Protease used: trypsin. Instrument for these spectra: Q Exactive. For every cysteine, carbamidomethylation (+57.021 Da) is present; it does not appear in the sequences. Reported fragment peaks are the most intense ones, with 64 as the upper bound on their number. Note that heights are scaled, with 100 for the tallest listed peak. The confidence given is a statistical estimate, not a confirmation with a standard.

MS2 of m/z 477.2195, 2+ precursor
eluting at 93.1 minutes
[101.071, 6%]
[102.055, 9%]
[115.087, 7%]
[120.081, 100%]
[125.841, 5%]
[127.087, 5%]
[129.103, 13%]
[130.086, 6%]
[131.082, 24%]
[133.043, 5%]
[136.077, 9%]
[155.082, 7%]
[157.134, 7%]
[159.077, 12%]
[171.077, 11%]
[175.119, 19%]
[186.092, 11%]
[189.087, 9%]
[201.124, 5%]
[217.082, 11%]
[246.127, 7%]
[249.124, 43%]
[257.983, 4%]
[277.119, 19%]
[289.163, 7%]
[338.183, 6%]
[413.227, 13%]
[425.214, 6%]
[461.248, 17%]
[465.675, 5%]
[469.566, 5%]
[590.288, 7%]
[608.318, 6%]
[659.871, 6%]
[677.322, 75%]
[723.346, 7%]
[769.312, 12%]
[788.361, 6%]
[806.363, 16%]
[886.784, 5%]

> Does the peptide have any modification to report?
None to report.

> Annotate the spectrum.
y1 +R	175.119
y2 +N	289.163
y4 +AT	461.248
y5 +E	590.288
y6 +S	677.322
y7 +E	806.363
b2 +FE	277.119
y7-H2O	788.361
a2	249.124
internal-ES-CO	189.087
internal-ES	217.082
imm E	102.055
imm F	120.081

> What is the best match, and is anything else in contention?
FESEATNR
Confidence: secure, 99%

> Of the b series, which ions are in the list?
b2.

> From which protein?
Coatomer subunit beta (Bma-copb-1, A0A1P6BLV5), residues 658 to 665.

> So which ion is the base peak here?
m/z 120.081 is labelled imm F, which refers to the immonium ion of phenylalanine.

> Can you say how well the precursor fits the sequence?
From the calculated m/z, 477.2198, an error of -0.6 ppm follows.